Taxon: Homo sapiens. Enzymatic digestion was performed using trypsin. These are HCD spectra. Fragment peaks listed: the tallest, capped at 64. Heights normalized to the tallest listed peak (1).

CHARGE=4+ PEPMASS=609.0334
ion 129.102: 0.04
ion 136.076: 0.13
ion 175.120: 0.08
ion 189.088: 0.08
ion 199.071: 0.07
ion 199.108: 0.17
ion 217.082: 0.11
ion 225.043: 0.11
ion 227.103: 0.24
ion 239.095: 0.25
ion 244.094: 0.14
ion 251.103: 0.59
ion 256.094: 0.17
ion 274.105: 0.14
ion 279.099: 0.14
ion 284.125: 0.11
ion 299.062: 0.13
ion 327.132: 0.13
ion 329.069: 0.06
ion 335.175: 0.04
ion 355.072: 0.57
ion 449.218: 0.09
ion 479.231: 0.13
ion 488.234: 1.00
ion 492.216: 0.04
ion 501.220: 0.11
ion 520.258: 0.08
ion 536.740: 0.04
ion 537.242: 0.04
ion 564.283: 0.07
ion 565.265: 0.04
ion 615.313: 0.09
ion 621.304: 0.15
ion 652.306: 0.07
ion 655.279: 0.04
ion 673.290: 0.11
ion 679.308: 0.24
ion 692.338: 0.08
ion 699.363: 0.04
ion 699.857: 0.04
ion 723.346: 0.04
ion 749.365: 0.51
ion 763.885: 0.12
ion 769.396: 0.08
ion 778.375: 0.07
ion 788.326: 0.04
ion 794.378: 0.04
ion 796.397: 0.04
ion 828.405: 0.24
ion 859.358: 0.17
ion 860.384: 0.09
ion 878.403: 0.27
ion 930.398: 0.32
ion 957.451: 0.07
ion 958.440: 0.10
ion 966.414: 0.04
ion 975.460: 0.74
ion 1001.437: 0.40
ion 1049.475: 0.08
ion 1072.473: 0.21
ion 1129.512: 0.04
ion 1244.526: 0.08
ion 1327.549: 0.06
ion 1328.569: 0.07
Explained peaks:
  335.175 y3 +GMK
  449.218 y4 +N
  520.258 y5 +A
  621.304 y6 +T
  692.338 y7 +A
  749.365 y8 +G
  878.403 y9 +E
  975.460 y10 +P
  488.234 y10²⁺
  279.099 b2 +DY
  673.290 b6
  788.326 b7 +D
  859.358 b8 +A
  930.398 b9 +A
  1001.437 b10 +A
  501.220 b10²⁺
  1072.473 b11 +A
  536.740 b11²⁺
  1244.526 b13 +GD
  129.102 y1-H2O
  860.384 y9-H2O
  957.451 y10-H2O
  958.440 y10-NH3
  479.231 y10-H2O²⁺
  655.279 b6-H2O
  492.216 b10-H2O²⁺
  1327.549 b14-H2O
  251.103 a2
  189.088 int DT-CO
  199.071 int DT-H2O
  199.108 int PE-CO
  217.082 int DT
  227.103 int PE
  244.094 int AGD
  256.094 int GDT-H2O
  274.105 int GDT
  284.125 int PEG
  136.076 Imm-Y
  537.242 b11²⁺ 13C
Interpretation: DYSGLHDAAAAGDTLPEGATANGMK
Conf.: 99%
Mods: none
Formula: C101H157N29O39S
Calculated monoisotopic mass: 2432.0914 Da
Precursor mass error: +5.4 ppm
Matched intensity: 72%
From protein: Solute carrier family 22 member 23 (SLC22A23, A1A5C7)
Protein's organism: Homo sapiens
Neutral mass: 2432.104 Da
Order taken from the database: D1-Y2, S3-H6, G12-D13, T14-L15, G23-K25